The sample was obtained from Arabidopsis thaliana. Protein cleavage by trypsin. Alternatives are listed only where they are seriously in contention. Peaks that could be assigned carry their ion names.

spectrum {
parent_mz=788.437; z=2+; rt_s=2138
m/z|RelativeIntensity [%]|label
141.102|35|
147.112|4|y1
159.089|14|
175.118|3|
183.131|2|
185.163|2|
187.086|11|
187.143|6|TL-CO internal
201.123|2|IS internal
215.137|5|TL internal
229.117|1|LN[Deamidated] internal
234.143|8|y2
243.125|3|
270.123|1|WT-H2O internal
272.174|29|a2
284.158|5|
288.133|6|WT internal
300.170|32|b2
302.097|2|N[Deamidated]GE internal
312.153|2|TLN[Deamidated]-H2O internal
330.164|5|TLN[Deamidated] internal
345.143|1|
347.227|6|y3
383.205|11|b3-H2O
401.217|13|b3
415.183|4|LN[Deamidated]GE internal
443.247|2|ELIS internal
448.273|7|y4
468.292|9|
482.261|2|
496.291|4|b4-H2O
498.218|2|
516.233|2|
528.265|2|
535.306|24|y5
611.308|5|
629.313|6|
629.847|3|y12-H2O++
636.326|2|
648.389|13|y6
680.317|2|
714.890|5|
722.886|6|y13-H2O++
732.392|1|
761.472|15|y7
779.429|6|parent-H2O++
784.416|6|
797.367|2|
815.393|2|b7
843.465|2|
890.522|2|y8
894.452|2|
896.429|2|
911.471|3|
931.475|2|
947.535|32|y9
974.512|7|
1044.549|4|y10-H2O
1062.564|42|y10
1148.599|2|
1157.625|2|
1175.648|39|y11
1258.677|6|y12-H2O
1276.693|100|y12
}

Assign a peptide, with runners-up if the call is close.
{"IWTLN[Deamidated]GELISTLSK": "99%"}

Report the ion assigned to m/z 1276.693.
It is y12 at m/z 1276.693: the last 12 residues (TLNGELISTLSK), charge 1+.

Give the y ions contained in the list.
y1, y2, y3, y4, y5, y6, y7, y8, y9, y10, y11 and y12.

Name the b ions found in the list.
b2, b3 and b7.